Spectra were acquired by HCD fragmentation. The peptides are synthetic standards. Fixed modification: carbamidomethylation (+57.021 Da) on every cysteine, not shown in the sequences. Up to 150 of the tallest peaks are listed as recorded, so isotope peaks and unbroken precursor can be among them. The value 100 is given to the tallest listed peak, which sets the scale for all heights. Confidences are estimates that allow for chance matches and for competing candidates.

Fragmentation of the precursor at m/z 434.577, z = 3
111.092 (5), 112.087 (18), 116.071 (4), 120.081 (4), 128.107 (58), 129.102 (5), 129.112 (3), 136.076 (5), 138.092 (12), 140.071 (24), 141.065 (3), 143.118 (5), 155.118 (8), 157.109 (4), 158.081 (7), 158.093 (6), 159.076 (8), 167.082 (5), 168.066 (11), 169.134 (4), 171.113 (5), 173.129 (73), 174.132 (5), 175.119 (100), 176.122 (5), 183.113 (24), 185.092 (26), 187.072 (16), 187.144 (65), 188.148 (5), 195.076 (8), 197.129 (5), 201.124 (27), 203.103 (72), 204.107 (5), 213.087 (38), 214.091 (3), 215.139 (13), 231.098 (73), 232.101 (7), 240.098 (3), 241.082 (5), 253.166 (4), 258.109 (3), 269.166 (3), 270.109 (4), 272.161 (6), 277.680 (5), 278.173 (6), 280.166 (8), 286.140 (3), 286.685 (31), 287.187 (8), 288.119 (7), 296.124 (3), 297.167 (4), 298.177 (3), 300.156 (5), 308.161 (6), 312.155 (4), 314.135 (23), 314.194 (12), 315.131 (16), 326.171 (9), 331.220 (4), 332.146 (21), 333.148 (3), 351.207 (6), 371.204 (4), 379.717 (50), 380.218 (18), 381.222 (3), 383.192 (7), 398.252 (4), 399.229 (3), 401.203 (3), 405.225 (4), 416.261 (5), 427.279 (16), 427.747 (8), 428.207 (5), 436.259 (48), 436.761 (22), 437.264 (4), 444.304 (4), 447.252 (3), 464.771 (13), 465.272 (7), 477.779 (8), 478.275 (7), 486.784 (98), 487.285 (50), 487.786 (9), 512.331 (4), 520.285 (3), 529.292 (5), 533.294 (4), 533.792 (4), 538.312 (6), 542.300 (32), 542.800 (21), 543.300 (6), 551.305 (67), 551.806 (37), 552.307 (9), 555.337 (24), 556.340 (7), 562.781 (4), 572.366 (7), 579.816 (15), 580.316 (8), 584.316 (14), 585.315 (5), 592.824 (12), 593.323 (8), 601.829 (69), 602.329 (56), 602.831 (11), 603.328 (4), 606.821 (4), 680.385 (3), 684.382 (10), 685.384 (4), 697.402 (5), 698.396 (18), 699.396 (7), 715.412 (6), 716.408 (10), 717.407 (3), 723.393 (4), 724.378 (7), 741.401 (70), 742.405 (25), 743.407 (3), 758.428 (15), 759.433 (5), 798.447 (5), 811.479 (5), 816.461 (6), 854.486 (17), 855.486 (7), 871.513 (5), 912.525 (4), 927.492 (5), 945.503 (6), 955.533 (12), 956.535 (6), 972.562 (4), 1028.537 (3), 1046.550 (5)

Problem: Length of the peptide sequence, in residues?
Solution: Peptide length = 11 residues.

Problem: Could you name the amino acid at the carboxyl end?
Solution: R (arginine).

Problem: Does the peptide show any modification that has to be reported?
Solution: No modifications to list.

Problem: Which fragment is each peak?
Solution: y1+ +R 175.12, y2+ +R 331.22, y3+ +L 444.30, y4+ +Q 572.37, y4++ 286.69, y5++ +E 351.21, y6+ +G 758.43, y6++ 379.72, y7+ +L 871.51, y7++ 436.26, y8+ +T 972.56, y8++ 486.78, y9++ +E 551.31, y10++ +T 601.83, b2+ +VT 201.12, y1-H2O+ 157.11, y1-NH3+ 158.09, y2-NH3+ 314.19, y3-NH3+ 427.28, y4-NH3+ 555.34, y4-NH3++ 278.17, y5-NH3+ 684.38, y6-NH3+ 741.40, y6-NH3++ 371.20, y7-NH3+ 854.49, y7-NH3++ 427.75, y8-NH3+ 955.53, y8-H2O++ 477.78, y9-H2O++ 542.30, y10-H2O++ 592.82, b2-H2O+ 183.11, b3-H2O+ 312.16, a2+ 173.13, internal LG-CO 143.12, internal GE-CO 159.08, internal LG 171.11, internal GE 187.07, internal TL-CO 187.14, internal TL-H2O 197.13, internal TE-CO 203.10, internal TE-H2O 213.09, internal TL 215.14, internal TE 231.10, internal EQ-H2O 240.10, internal EQ 258.11, internal TLG 272.16, internal LGE 300.16, internal TET-H2O 314.14, internal GEQ 315.13, internal TET 332.15, internal QLR 398.25, internal ETLG 401.20, R-NH3 immonium 112.09, a2+ isotope 174.13, y1+ isotope 176.12, internal TL-CO isotope 188.15, internal TE-CO isotope 204.11, internal TE-H2O isotope 214.09, internal TE isotope 232.10, y4++ isotope 287.19, internal TET isotope 333.15, y6++ isotope 380.22, y7++ isotope 436.76, y7++ 2nd isotope 437.26, y8++ isotope 487.29, y8++ 2nd isotope 487.79, y9-H2O++ isotope 542.80, y9-H2O++ 2nd isotope 543.30, y9++ isotope 551.81, y9++ 2nd isotope 552.31, y4-NH3+ isotope 556.34, y10-H2O++ isotope 593.32, y10++ isotope 602.33, y10++ 2nd isotope 602.83, y10++ 3rd isotope 603.33, y5-NH3+ isotope 685.38, y6-NH3+ isotope 742.41, y6-NH3+ 2nd isotope 743.41, y6+ isotope 759.43, y7-NH3+ isotope 855.49, y8-NH3+ isotope 956.54

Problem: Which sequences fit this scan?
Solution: VTETLGEQLRR
Confidence in the match: very strong
Close rivals: none

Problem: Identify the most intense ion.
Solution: The ion observed at m/z 175.119 is y1+. It represents the last residue (R), charge 1+.

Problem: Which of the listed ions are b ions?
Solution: b2.

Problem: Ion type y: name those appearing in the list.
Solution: y1, y2, y3, y4, y5, y6, y7, y8, y9 and y10.

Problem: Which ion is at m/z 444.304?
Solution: That's y3+ at m/z 444.304, in other words the last 3 residues (LRR), charge 1+.